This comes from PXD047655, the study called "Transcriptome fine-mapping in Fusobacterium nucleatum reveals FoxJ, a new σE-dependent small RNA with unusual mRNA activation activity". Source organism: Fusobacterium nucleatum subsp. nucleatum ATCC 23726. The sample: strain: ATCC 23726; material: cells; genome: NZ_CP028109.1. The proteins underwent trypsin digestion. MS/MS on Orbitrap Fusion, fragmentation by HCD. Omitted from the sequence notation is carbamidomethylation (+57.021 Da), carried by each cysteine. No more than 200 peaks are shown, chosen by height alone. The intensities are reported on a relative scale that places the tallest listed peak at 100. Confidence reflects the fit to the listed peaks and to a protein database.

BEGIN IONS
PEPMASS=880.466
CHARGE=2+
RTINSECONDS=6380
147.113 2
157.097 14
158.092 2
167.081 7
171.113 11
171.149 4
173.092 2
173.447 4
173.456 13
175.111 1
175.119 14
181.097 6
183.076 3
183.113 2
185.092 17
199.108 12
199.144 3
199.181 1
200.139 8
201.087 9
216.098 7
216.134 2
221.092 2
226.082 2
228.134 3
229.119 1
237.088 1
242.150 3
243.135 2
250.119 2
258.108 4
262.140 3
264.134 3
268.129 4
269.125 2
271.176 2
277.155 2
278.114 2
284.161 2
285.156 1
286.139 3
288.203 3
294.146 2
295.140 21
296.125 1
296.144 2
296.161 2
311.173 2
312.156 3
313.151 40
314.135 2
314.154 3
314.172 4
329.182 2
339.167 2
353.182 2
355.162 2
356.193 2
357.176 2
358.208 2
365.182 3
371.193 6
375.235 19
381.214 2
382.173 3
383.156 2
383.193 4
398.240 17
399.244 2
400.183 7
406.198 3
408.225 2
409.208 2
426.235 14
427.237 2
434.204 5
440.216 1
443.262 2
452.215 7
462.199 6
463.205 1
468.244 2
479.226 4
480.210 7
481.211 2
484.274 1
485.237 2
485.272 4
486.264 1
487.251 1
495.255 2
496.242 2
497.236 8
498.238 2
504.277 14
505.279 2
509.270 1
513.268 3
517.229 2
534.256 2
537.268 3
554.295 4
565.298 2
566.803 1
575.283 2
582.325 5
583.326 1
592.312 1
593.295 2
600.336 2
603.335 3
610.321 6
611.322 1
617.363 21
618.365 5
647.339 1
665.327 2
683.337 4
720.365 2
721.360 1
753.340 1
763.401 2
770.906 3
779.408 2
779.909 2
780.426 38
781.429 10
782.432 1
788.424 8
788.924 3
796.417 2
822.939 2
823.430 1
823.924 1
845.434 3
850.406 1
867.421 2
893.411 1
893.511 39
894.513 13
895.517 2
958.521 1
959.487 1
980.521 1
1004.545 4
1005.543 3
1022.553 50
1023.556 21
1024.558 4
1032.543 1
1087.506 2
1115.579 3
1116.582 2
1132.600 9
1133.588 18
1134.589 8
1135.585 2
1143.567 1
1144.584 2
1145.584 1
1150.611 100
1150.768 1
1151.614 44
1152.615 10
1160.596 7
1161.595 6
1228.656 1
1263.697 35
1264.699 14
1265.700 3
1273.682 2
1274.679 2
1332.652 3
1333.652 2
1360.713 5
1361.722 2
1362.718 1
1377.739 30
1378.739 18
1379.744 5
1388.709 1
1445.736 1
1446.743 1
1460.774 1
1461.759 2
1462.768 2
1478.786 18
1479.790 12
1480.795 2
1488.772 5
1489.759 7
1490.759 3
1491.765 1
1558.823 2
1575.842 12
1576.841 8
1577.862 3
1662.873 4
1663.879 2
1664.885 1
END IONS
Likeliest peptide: PSPTNIQELYLESLR
Estimated probability: 0.99
Chemical formula: C78H126N20O26
Calculated monoisotopic mass: 1758.9152 Da
Intensity explained: 80%
Cleavages seen: 14 of 14
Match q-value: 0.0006
Source protein: Glycine--tRNA ligase alpha subunit (glyQ, Q8RH45)
Organism: Fusobacterium nucleatum
Precursor neutral mass: 1758.917 Da
Interpreted peaks: 157.097 a_2, 158.092 y_1-NH3, 167.081 b_2-H2O, 171.113 int. PT-CO, 175.119 y_1, 181.097 int. PT-H2O, 185.092 b_2, 199.108 int. PT, 200.139 int. NI-CO, 216.098 int. TN, 228.134 int. NI, 242.150 int. IQ, 243.135 int. EL, 258.108 int. QE, 264.134 b_3-H2O, 268.129 int. SPT-H2O, 271.176 y_2-NH3, 277.155 int. LY, 286.139 int. SPT, 288.203 y_2, 295.140 int. PTN-H2O, 296.144 int. PTN-H2O isotope, 311.173 int. TNI-H2O, 313.151 int. PTN, 314.154 int. PTN isotope, 329.182 int. TNI, 353.182 int. IQE-H2O, 356.193 int. NIQ, 358.208 y_3-NH3, 365.182 b_4-H2O, 371.193 int. IQE, 375.235 y_3, 383.193 b_4, 400.183 int. SPTN, 406.198 int. ELY, 426.235 int. PTNI, 427.237 int. PTNI isotope, 479.226 b_5-H2O, 480.210 b_5-NH3, 481.211 b_5-NH3 isotope, 484.274 int. IQEL, 485.237 int. NIQE, 486.264 y_4-H2O, 487.251 y_4-NH3, 497.236 b_5, 498.238 b_5 isotope, 504.277 y_4, 505.279 y_4 isotope, 534.256 int. QELY, 554.295 int. PTNIQ, 566.803 y_9-H2O++, 582.325 a_6, 583.326 a_6 isotope, 592.312 b_6-H2O, 593.295 b_6-NH3, 600.336 y_5-NH3, 610.321 b_6, 611.322 b_6 isotope, 617.363 y_5, 618.365 y_5 isotope, 683.337 int. PTNIQE, 720.365 b_7-H2O, 721.360 b_7-NH3, 763.401 y_6-NH3, 780.426 y_6, 781.429 y_6 isotope, 782.432 y_6 2nd isotope, 788.424 y_13++, 788.924 y_13++ isotope, 822.939 y_14-H2O++, 823.430 y_14-NH3++, 867.421 b_8, 893.511 y_7, 894.513 y_7 isotope, 895.517 y_7 2nd isotope, 1004.545 y_8-H2O, 1005.543 y_8-H2O isotope, 1022.553 y_8, 1023.556 y_8 isotope, 1024.558 y_8 2nd isotope, 1115.579 a_10, 1116.582 a_10 isotope, 1132.600 y_9-H2O, 1133.588 y_9-NH3, 1134.589 y_9-NH3 isotope, 1135.585 y_9-NH3 2nd isotope, 1143.567 b_10, 1150.611 y_9, 1151.614 y_9 isotope, 1152.615 y_9 2nd isotope, 1263.697 y_10, 1264.699 y_10 isotope, 1265.700 y_10 2nd isotope, 1360.713 y_11-NH3, 1361.722 y_11-NH3 isotope, 1362.718 y_11-NH3 2nd isotope, 1377.739 y_11, 1378.739 y_11 isotope, 1379.744 y_11 2nd isotope, 1460.774 y_12-H2O, 1461.759 y_12-NH3, 1462.768 y_12-NH3 isotope, 1478.786 y_12, 1479.790 y_12 isotope, 1480.795 y_12 2nd isotope, 1558.823 y_13-NH3, 1575.842 y_13, 1576.841 y_13 isotope, 1662.873 y_14, 1663.879 y_14 isotope, 1664.885 y_14 2nd isotope